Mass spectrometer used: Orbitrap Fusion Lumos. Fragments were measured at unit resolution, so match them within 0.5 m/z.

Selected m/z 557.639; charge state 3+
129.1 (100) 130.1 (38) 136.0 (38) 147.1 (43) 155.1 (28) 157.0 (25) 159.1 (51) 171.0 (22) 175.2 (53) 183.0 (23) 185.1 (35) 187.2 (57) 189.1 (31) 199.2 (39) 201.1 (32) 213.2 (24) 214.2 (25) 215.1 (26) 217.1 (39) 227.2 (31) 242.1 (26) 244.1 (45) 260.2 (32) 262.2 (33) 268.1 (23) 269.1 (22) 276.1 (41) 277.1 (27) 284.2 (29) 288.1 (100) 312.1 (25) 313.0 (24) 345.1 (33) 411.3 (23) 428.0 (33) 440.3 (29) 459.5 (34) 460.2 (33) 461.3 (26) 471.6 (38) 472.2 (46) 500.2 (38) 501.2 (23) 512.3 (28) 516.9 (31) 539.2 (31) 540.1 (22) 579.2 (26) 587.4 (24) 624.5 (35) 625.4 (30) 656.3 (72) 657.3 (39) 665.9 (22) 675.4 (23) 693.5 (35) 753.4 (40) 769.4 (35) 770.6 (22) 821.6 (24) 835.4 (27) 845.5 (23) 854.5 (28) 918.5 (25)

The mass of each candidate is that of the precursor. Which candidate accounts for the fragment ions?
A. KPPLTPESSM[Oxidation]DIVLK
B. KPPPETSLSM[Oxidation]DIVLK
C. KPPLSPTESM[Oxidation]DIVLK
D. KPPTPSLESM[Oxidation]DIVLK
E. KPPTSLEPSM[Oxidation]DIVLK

E
b and y ion matches: 8 for A, 7 for B, 8 for C, 8 for D and 12 for E.

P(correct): 0.99
Assignments: 129.1 y1-18 | 472.2 y4 | 147.1 y1 | 753.4 b7 | 624.5 b6 or y11^2 | 460.2 y8^2 or b9-18^2 | 260.2 y2 | 242.1 y2-18 | 918.5 y8 | 587.4 y5 | 821.6 y7 | 411.3 y7^2 | 665.9 y12-18^2